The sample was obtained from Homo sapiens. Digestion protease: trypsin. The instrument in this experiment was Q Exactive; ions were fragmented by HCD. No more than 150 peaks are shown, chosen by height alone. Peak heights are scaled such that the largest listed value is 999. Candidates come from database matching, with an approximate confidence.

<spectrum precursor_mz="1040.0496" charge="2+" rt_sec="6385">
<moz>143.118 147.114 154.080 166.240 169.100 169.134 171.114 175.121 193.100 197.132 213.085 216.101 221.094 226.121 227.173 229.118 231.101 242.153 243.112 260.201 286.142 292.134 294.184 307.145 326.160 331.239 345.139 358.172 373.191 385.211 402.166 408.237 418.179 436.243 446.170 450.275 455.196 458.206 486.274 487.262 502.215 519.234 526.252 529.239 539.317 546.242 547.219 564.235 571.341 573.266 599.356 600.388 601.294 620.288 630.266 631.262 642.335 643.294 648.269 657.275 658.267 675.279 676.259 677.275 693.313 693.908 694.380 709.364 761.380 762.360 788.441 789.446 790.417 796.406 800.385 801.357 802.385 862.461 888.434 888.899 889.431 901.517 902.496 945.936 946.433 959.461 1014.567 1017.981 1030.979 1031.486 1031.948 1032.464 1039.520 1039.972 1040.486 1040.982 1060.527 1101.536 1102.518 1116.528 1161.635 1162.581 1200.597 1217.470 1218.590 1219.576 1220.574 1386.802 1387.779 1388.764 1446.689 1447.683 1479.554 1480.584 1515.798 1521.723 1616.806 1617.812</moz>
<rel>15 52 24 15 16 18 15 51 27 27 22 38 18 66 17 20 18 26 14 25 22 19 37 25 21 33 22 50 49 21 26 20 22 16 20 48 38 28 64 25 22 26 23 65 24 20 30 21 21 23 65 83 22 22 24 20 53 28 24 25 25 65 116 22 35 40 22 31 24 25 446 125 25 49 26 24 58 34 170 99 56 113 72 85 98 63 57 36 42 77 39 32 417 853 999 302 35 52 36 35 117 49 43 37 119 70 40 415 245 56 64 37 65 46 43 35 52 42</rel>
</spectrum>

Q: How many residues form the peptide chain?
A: 19 residues long.

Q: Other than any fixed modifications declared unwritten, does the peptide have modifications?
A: Yes, the peptide carries carbamidomethylation on C15.

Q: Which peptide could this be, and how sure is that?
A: GYAGNTEPQFIIPSC[Carbamidomethyl]IAIK - 99%

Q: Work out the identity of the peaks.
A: y1 at 147.114; a2 at 193.100; b2 at 221.094; int(AGN) at 243.112; y2 at 260.201; b3 at 292.134; y3 at 331.239; int(PQF) at 373.191; int(GNTE) at 402.166; b5-NH3 at 446.170; int(PQFI) at 486.274; b6-H2O at 546.242; b6-NH3 at 547.219; b6 at 564.235; int(PSC[Carbamidomethyl]IAI) at 642.335; b7-H2O at 675.279; b7-NH3 at 676.259; y12++ at 693.908; y7 at 788.441; y7 isotope at 789.446; y8 at 901.517; y12 at 1386.802; y13 at 1515.798

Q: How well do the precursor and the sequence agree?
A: The deviation from the calculated m/z of 1040.0326 is +16.3 ppm.